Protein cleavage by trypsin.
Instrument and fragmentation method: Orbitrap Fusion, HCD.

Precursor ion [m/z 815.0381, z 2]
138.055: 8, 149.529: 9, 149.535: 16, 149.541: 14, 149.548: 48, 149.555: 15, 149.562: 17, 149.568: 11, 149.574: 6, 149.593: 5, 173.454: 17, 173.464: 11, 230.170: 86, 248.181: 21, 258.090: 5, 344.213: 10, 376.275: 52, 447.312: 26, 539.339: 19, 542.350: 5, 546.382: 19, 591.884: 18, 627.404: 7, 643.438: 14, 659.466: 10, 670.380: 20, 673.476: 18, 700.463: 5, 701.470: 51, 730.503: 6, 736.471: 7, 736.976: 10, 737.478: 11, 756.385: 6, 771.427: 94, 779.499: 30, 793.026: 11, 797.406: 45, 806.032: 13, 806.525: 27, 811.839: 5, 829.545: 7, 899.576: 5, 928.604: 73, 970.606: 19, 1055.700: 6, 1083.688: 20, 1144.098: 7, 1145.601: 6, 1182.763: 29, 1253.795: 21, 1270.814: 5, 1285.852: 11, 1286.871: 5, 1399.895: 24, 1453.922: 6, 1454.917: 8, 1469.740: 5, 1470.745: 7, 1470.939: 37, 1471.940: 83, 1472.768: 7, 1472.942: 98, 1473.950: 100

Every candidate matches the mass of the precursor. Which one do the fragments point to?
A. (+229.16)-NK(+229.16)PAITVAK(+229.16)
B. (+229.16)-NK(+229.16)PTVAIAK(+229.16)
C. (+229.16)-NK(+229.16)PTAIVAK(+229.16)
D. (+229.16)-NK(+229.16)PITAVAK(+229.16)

(C)

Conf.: firm
Fragment ions:
230.170: tag ion
344.213: b1
376.275: y1
447.312: y2
542.350: b6^2+
546.382: y3
591.884: b7^2+
627.404: b8^2+
643.438: y8^2+
659.466: y4
673.476: a2
701.470: b2
730.503: y5
806.032: precursor-H2O^2+
806.525: precursor-NH3^2+
899.576: b4
928.604: y7
970.606: b5
1055.700: a6
1083.688: b6
1182.763: b7
1253.795: b8
1285.852: y8